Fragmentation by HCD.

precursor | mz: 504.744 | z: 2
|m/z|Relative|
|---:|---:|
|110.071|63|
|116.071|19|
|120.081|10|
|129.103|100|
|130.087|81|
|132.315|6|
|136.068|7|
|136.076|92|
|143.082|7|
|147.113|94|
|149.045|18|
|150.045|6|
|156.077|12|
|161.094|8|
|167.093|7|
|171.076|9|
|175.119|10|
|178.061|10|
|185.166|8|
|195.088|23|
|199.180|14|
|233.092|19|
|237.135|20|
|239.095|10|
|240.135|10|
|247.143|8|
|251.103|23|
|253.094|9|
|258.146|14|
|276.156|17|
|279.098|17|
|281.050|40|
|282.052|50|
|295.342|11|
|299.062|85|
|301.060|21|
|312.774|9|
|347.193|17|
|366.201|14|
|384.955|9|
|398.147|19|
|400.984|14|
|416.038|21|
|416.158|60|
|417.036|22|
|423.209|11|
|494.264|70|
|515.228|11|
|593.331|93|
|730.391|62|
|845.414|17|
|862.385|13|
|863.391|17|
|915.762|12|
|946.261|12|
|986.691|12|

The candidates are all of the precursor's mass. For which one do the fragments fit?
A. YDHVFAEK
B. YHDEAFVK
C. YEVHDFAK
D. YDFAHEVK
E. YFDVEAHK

The peptide is YDHVFAEK (A).

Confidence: 0.99
Assignments: 110.071 = immonium H, 120.081 = immonium F, 129.103 = y1-H2O, 130.087 = y1-NH3, 136.076 = immonium Y, 147.113 = y1, 237.135 = int. HV, 247.143 = int. VF, 251.103 = a2, 253.094 = int. DH, 258.146 = y2-H2O, 276.156 = y2, 279.098 = b2, 347.193 = y3, 398.147 = b3-H2O, 416.158 = b3, 423.209 = y7²⁺, 494.264 = y4, 515.228 = b4, 593.331 = y5, 730.391 = y6, 845.414 = y7, 862.385 = b7